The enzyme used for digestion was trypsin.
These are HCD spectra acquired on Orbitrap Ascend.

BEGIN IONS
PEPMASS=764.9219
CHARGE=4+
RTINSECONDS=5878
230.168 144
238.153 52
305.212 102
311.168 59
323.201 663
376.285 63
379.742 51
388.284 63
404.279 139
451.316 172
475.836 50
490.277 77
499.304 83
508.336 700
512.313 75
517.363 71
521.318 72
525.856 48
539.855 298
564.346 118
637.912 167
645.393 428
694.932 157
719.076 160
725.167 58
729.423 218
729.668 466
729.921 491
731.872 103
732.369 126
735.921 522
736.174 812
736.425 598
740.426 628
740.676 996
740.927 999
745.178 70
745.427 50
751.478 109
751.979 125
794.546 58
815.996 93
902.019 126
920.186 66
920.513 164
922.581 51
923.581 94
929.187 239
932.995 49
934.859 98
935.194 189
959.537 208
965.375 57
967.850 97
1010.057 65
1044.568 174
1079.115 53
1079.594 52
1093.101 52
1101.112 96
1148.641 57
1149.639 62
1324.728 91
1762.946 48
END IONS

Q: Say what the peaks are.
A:
  451.32 y1
  508.34 y2
  645.39 y3
  323.20 y3^2+
  379.74 y4^2+
  404.28 b1
  517.36 b2
  539.86 b4^2+
  637.91 b6^2+
  694.93 b7^2+
  751.48 b8^2+
  816.00 b9^2+
  902.02 b11^2+
  959.54 b12^2+
  1010.06 b13^2+
  521.32 y7-H3PO4^2+
  1044.57 b14-H3PO4^2+
  1101.11 b15-H3PO4^2+
  376.29 a1
  740.43 precursor-H3PO4^4+
  311.17 internal PVN
  305.21 tag ion
  740.68 precursor-H3PO4^4+ isotope
  740.93 precursor-H3PO4^4+ 2nd isotope
  751.98 b8^2+ isotope

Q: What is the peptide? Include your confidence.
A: {"[+304.2071]-VLK[+304.2071]EPVNLEGDDTS[+79.9663]LIHGK[+304.2071]": "highly likely", "[+304.2071]-VLK[+304.2071]EPVNLEGDDT[+79.9663]SLIHGK[+304.2071]": "less likely"}

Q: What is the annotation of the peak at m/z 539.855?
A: Assignment for m/z 539.855: b4^2+, i.e. the first 4 residues (VLKE), charge 2+.

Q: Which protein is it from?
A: Sodium-dependent neutral amino acid transporter B(0)AT2 (SLC6A15, Q9H2J7, Homo sapiens), residues 662 to 680.

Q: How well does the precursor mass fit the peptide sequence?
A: Theory gives m/z 764.9267; the error is then -6.3 ppm.